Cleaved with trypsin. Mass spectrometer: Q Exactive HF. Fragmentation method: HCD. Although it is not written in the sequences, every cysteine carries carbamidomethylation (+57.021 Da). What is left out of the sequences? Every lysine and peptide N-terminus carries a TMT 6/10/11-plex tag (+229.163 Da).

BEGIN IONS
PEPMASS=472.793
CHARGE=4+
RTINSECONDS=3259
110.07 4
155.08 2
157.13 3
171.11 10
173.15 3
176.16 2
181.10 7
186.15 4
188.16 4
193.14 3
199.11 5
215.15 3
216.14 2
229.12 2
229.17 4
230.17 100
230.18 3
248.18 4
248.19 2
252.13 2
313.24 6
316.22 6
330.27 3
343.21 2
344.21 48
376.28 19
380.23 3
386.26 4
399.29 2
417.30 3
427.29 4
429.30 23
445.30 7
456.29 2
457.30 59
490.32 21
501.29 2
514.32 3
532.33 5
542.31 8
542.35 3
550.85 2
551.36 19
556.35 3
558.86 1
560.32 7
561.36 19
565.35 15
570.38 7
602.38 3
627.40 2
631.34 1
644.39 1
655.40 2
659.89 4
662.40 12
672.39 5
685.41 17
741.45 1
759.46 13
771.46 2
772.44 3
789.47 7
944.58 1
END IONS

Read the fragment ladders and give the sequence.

In neutral form, the 4+ precursor at m/z 472.793 has a mass of 1887.143 Da.

We read the y series from the C-terminus, starting from water plus a proton (19.018):
y1 376.28: +357.26 = K(+229.16)
y2 490.32: +114.04 = N
y3 561.36: +71.04 = A
y4 662.40: +101.04 = T
y5 759.46: +97.06 = P
Delta mass, final y ion to intact peptide (MH+): 1128.69 = a gap, not read here

The b ladder begins at 1.007 (a proton) and is read from the N-terminus:
b1 344.21: +343.20 = N with the terminal +229.16
b2 457.30: +113.09 = L/I
b3 570.38: +113.08 = L/I
b4 685.41: +115.03 = D
b5 772.44: +87.03 = S

The complement of y 759.46 lies 357.26 from b 772.44: K(+229.16)

The matched peptide is NILDSKPTANK, calculated mass 1887.140 Da. The mass differences alone cannot distinguish L from I.

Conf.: high
Ion assignments: 230.17 [whole tag] | 457.30 [b_2] | 344.21 [b_1] | 429.30 [a_2] | 490.32 [y_2] | 376.28 [y_1] | 561.36 [y_3] | 685.41 [b_4] | 565.35 [b_6^2] | 759.46 [y_5] | 662.40 [y_4] | 171.11 [PT-CO internal] | 542.31 [DSK-H2O internal] | 560.32 [DSK internal] | 570.38 [b_3] | 445.30 [SK internal] | 181.10 [PT-H2O internal] | 316.22 [a_1] | 199.11 [PT internal] | 659.89 [y_8^2] | 427.29 [SK-H2O internal] | 542.35 [SKP internal] | 772.44 [b_5] | 417.30 [SK-CO internal] | 556.35 [b_6-H2O^2] | 380.23 [y_5^2] | 602.38 [y_7^2] | 229.12 [LD internal] | 655.40 [b_8-H2O^2] | 627.40 [KPTA internal] | 944.58 [p^2] | 558.86 [y_6^2] | 741.45 [y_5-H2O] | 644.39 [y_4-H2O]